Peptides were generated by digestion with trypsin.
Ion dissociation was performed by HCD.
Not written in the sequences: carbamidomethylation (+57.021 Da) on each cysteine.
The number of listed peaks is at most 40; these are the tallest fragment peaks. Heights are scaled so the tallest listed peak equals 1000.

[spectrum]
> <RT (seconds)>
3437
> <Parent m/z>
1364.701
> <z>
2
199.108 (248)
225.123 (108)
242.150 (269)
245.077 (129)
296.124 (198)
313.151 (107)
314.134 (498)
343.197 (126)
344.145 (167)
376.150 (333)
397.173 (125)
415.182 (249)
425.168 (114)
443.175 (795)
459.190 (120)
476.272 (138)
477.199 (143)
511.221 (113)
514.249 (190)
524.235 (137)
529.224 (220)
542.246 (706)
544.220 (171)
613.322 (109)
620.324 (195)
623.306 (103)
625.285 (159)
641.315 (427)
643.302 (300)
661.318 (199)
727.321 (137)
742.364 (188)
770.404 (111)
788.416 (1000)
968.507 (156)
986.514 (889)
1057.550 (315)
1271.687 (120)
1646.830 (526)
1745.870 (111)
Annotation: 476.272 y4, 620.324 y6 +GS, 788.416 y8 +PA, 986.514 y10 +PT, 1057.550 y11 +A, 1271.687 y13 +TL, 1646.830 y16 +PYD, 242.150 b2 +IQ, 343.197 b3 +T, 770.404 y8-H2O, 968.507 y10-H2O, 225.123 b2-NH3, 296.124 internal PTD-H2O, 313.151 internal PAGS, 314.134 internal PTD, 344.145 internal DEV, 376.150 internal PYD, 415.182 internal TPTD, 443.175 internal PTDE, 477.199 internal PYDT, 529.224 internal PAGSSE, 542.246 internal PTDEV, 641.315 internal PTDEVV, 661.318 internal PYDTLA
Candidates, best first:
* IQTPTDEVVVPYDTLAPTPAGSSEIK: 90%
Modified residues: none
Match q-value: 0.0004
Residues whose order the peaks leave open: I1-Q2, P4-V10, P11-D13, T14-L15, P17-T18, P19-A20, G21-S22, S23-K26